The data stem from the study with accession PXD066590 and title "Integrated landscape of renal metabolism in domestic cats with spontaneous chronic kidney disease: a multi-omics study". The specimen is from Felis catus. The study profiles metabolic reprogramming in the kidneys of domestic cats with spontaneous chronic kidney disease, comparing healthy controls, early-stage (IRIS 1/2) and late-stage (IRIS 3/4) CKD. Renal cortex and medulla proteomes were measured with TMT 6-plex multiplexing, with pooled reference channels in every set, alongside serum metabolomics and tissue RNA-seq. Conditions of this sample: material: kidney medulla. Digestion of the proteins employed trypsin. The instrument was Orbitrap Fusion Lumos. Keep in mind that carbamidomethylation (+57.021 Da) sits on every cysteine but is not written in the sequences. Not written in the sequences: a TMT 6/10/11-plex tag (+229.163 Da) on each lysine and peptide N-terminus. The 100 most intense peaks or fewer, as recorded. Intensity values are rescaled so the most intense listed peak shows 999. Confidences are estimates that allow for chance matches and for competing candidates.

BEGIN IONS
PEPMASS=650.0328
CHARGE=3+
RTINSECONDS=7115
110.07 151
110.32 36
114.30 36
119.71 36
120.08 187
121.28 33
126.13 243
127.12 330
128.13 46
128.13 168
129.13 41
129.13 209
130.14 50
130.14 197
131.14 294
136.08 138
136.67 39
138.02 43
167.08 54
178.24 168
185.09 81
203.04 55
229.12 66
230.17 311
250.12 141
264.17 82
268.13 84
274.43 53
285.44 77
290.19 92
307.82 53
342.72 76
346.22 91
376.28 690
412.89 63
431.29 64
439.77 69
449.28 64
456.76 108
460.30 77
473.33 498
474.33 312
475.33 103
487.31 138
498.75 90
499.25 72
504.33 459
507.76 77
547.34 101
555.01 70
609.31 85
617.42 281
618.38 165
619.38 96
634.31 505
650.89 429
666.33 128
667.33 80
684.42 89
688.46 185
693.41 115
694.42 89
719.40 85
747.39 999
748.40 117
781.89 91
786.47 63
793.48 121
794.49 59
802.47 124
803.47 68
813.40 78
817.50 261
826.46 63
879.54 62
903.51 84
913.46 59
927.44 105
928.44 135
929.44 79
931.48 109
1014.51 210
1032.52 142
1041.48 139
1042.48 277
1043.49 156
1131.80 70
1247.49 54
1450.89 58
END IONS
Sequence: SMGELPSTVEALQK (prob. 99%)
Modified residues: only the fixed ones
Species: Felis catus
Neutral mass: 1947.077 Da
Stretches of unproven order: S1-E4, P6-S7
Labelled peaks: 747.39 b5; 376.28 y1; 634.31 b4; 504.33 y2; 127.12 tag reporter; 230.17 cleaved tag; 131.14 tag reporter; 617.42 y3; 817.50 y5; 126.13 tag reporter; 1014.51 b8-H2O; 129.13 tag reporter; 130.14 tag reporter; 688.46 y4; 128.13 tag reporter; 1032.52 b8; 487.31 y2-NH3; 748.40 b5 13C; 931.48 b7; 719.40 a5; 185.09 int(PS); 229.12 int(VE); 913.46 b7-H2O; 167.08 int(PS-H2O); 130.14 tag reporter; 128.13 tag reporter; 129.13 tag reporter
Probably co-isolated: ESYGFNNIVGYPK, 3+, precursor 649.35. Ions: 473.33 y2; 609.31 b3; 666.33 b4; 693.41 y4; 813.40 b5; 927.44 b6; 1041.48 b7